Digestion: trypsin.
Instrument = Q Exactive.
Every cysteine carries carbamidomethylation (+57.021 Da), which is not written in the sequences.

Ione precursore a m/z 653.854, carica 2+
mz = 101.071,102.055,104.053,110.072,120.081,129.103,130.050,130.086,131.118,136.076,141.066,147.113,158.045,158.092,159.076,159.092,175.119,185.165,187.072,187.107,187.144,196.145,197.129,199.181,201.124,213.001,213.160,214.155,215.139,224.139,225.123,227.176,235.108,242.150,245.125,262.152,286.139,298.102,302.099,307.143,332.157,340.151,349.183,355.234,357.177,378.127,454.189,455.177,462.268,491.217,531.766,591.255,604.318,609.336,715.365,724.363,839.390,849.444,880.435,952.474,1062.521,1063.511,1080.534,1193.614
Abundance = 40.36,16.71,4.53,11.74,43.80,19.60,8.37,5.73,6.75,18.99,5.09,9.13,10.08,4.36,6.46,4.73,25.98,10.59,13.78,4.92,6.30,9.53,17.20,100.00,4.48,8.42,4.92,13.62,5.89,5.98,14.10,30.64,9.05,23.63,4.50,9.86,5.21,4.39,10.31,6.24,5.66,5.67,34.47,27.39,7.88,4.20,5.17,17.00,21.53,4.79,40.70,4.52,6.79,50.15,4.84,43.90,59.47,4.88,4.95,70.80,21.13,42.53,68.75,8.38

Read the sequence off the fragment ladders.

Precursor m/z 653.854 at 2+ works out to 1305.693 Da neutral mass.

y ions read from the C-terminal end; the starting point is water plus a proton (19.018):
y1 175.119: +156.101 = R
y2 262.152: +87.033 = S
y3 349.183: +87.031 = S
y4 462.268: +113.085 = L/I
y5 609.336: +147.068 = F
y6 724.363: +115.027 = D
y7 839.390: +115.027 = D
y8 952.474: +113.084 = L/I
y9 1080.534: +128.060 = Q
y10 1193.614: +113.080 = L/I
Whole peptide (MH+) minus the last y ion: 113.09 = L/I

b-ion series, N-terminus onward, starting at 1.007 (a proton):
b2 227.176: +226.169 = maybe L/I + L/I
b3 355.234: +128.058 = Q

Match: IIQLDDFISSR, calculated mass 1305.693 Da. The steps do not tell L from I, so the letters chosen there are not shown by the ladders.

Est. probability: 0.99
Assigned peaks: 101.071 is imm Q; 120.081 is imm F; 158.092 is y1-NH3; 175.119 is y1; 199.181 is a2; 201.124 is internal IS; 214.155 is internal IQ-CO; 227.176 is b2; 242.150 is internal IQ; 245.125 is y2-NH3; 262.152 is y2; 332.157 is y3-NH3; 349.183 is y3; 355.234 is b3; 357.177 is internal QLD; 378.127 is internal DDF; 462.268 is y4; 491.217 is internal LDDF; 531.766 is y9-H2O++; 609.336 is y5; 724.363 is y6; 839.390 is y7; 952.474 is y8; 1062.521 is y9-H2O; 1063.511 is y9-NH3; 1080.534 is y9; 1193.614 is y10